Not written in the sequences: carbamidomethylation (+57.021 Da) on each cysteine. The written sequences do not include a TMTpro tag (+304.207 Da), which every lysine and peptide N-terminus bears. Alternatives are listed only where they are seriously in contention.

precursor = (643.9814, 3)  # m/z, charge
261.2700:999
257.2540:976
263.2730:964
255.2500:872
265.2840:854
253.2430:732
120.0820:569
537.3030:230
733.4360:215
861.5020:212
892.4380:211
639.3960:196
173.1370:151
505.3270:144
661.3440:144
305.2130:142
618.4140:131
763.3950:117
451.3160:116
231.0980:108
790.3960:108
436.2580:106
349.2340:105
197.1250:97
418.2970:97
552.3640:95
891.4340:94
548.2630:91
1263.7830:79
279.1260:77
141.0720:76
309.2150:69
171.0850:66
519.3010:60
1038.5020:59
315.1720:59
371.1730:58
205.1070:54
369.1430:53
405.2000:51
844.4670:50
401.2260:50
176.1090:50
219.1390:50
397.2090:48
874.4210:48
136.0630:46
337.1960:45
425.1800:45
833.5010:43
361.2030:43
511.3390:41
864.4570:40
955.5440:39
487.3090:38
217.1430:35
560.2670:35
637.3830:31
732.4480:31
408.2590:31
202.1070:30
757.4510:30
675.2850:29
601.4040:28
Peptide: MTPEEFTEIMNQR
Confidence in the match: confident, 99%
Calculated monoisotopic mass: 1928.9297 Da; Precursor error: -3.8 ppm; Matched intensity: 18%; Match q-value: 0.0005; Residues whose order the peaks leave open: P3-E4, M10-R13
Fragment annotation:
261.2700:999 ?
257.2540:976 ?
263.2730:964 ?
255.2500:872 ?
265.2840:854 ?
253.2430:732 ?
120.0820:569 immonium F
537.3030:230 b2
733.4360:215 ?
861.5020:212 ?
892.4380:211 b5
639.3960:196 ?
173.1370:151 ?
505.3270:144 ?
661.3440:144 y5
305.2130:142 cleaved tag
618.4140:131 ?
763.3950:117 b4
451.3160:116 ?
231.0980:108 ?
790.3960:108 y6
436.2580:106 b1
349.2340:105 ?
197.1250:97 ?
418.2970:97 ?
552.3640:95 ?
891.4340:94 y7
548.2630:91 y4
1263.7830:79 ?
279.1260:77 ?
141.0720:76 ?
309.2150:69 ?
171.0850:66 ?
519.3010:60 ?
1038.5020:59 y8
315.1720:59 ?
371.1730:58 ?
205.1070:54 ?
369.1430:53 ?
405.2000:51 ?
844.4670:50 ?
401.2260:50 ?
176.1090:50 ?
219.1390:50 ?
397.2090:48 ?
874.4210:48 b5-H2O
136.0630:46 ?
337.1960:45 ?
425.1800:45 ?
833.5010:43 ?
361.2030:43 ?
511.3390:41 ?
864.4570:40 ?
955.5440:39 ?
487.3090:38 ?
217.1430:35 ?
560.2670:35 ?
637.3830:31 ?
732.4480:31 ?
408.2590:31 a1
202.1070:30 ?
757.4510:30 ?
675.2850:29 ?
601.4040:28 ?
Another precursor seems to contribute: ISLDQIDSLSTK [z=3] - y1 451.3160, b2 505.3270, y2 552.3640, b3 618.4140, y3 639.3960, b4 733.4360, b5 861.5020

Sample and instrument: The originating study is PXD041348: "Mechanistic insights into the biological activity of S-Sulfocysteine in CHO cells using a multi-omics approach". The specimen is from Cricetulus griseus. Conditions of this sample: run type: fraction series; strain: CHO-K1 GS; material: cells; extract: tryptic peptides, high pH reversed-phase fraction; fraction: fraction 3. The peptides come from proteins digested with trypsin. MS used: timsTOF Pro.